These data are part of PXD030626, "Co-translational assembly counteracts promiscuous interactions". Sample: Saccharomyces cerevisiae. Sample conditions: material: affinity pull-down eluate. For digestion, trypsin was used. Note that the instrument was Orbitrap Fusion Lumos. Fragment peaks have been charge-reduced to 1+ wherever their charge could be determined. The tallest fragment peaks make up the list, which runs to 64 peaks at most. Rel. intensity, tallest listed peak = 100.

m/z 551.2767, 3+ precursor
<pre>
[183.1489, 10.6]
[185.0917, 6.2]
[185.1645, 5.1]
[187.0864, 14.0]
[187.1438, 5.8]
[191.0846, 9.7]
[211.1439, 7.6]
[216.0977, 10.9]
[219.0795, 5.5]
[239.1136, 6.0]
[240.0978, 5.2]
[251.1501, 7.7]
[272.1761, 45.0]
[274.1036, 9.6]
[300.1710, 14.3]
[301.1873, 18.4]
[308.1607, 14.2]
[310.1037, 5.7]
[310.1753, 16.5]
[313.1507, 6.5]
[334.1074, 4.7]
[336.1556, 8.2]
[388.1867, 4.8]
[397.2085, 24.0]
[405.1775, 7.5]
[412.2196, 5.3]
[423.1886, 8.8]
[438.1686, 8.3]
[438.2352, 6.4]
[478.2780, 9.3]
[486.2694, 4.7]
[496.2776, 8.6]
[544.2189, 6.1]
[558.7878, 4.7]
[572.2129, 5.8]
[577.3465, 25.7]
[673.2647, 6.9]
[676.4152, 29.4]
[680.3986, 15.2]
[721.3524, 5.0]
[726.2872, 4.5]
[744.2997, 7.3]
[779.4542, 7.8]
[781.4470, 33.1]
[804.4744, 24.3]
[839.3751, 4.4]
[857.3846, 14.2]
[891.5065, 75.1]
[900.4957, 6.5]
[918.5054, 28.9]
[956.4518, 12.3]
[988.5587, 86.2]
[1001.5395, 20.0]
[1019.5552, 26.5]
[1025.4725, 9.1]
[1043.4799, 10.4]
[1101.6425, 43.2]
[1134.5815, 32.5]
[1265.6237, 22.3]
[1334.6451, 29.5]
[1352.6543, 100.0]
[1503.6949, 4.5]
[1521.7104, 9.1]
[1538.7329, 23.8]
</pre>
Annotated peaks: [(310.1753, "y_2 +YK"), (397.2085, "y_3 +S"), (496.2776, "y_4 +V"), (680.3986, "y_6 +AL"), (781.4470, "y_7 +T"), (918.5054, "y_8 +H"), (1019.5552, "y_9 +T"), (1134.5815, "y_10 +D"), (1265.6237, "y_11 +M"), (1352.6543, "y_12 +S"), (1538.7329, "y_13 +W"), (300.1710, "b_2 +LW"), (900.4957, "y_8-H2O"), (1001.5395, "y_9-H2O"), (558.7878, "y_10-H2O(2+)"), (1334.6451, "y_12-H2O"), (1521.7104, "y_13-NH3"), (272.1761, "a_2"), (191.0846, "internal SM-CO"), (219.0795, "internal SM"), (239.1136, "internal TH"), (334.1074, "internal SMD")]
ID: LWSMDTHTALVSYK
Chance of being right: 99%
PTMs: none
Chemical formula: C75H114N18O22S
Calculated mass: 1650.8076 Da
Mass error: +0.4 ppm
Matched intensity: 46%
Backbone bonds with an ion: 11 of 13
Source protein: SAGA complex/transcription factor TFIID complex subunit TAF5 (TAF5, P38129)
Order not shown by the fragments: A9-L10, Y13-K14